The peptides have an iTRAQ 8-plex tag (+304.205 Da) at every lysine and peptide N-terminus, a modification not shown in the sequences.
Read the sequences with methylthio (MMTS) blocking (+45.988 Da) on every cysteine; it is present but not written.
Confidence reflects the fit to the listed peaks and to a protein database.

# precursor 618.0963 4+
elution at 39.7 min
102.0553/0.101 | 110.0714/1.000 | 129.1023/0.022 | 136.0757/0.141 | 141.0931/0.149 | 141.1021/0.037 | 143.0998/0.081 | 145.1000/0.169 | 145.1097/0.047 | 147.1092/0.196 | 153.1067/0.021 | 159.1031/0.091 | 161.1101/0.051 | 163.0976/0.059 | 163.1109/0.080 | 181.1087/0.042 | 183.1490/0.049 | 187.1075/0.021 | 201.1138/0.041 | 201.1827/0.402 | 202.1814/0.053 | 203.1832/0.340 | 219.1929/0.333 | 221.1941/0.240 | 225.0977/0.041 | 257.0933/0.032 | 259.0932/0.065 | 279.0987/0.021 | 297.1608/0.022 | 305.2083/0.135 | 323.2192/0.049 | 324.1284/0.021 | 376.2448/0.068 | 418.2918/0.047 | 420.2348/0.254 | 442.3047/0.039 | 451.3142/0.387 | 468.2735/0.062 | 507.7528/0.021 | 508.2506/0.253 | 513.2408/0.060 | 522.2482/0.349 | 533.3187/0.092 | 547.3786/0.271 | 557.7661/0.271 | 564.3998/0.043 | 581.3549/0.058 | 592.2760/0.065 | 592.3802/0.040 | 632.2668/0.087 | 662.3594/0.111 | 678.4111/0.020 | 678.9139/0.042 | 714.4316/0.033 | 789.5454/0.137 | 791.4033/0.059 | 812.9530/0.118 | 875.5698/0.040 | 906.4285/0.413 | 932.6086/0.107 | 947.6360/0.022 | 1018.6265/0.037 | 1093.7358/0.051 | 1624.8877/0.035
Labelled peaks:
mz,ion
451.3142,y1 +K
442.3047,y2++ +K
1093.7358,y4 +PL
547.3786,y4++
678.4111,y6++ +CI
420.2348,b1 +D
533.3187,b2 +L
662.3594,b3 +E
791.4033,b4 +E
906.4285,b5 +D
522.2482,b6++ +H
557.7661,b7++ +A
632.2668,b8++ +C
513.2408,b6-H2O++
324.1284,internal DHA
102.0553,immonium E
110.0714,immonium H
305.2083,cleaved tag
Assignment: DLEEDHACIPLKK, probability 0.99
PTMs: only the fixed ones; Matched intensity: 47%; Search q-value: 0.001; Protein match: Elongation factor 2 (eef-2, A0A0V0Y7C1); Residues the ladder does not order: P10-L11

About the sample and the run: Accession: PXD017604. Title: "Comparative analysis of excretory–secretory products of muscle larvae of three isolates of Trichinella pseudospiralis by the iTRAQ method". The biological source of the sample is Trichinella pseudospiralis. Excretory-secretory products of muscle larvae from three geographic isolates of Trichinella pseudospiralis (Russia, USA, Australia) were compared by iTRAQ-based quantitative proteomics. Each isolate was labelled with two iTRAQ channels, and all six were pooled, so every run holds all isolates. ES proteins digested enzymatically, labelled with iTRAQ (113/117 USA, 114/118 AUS, 115/119 RUS), pooled and fractionated; LC-MS/MS on Q Exactive. Digestion was done with trypsin. Instrument of acquisition: Q Exactive.